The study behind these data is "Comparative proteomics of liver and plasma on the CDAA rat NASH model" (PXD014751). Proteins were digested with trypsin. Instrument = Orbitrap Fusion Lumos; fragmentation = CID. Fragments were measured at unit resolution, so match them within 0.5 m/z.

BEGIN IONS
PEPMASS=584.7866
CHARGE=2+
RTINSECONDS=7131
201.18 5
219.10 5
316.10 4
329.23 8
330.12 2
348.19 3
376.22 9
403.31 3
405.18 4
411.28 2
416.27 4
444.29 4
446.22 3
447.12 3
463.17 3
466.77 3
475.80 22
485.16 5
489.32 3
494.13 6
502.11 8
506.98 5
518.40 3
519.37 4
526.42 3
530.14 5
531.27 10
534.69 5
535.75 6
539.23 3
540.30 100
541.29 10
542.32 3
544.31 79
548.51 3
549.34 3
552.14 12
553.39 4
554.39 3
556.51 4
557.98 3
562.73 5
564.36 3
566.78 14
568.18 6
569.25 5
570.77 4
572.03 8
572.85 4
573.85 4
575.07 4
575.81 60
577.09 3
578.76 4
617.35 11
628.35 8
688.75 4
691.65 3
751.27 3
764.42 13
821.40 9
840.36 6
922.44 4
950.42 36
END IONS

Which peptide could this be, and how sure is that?
1. [TMT6plex]-VSGGSFGEEA 99%

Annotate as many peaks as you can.
575.81 precursor-H2O^2
950.42 b8
764.42 b6
552.14 y5
617.35 b5
821.40 b7
329.23 b1
840.36 y9
219.10 y2
922.44 a8
405.18 y4
416.27 b2
348.19 y3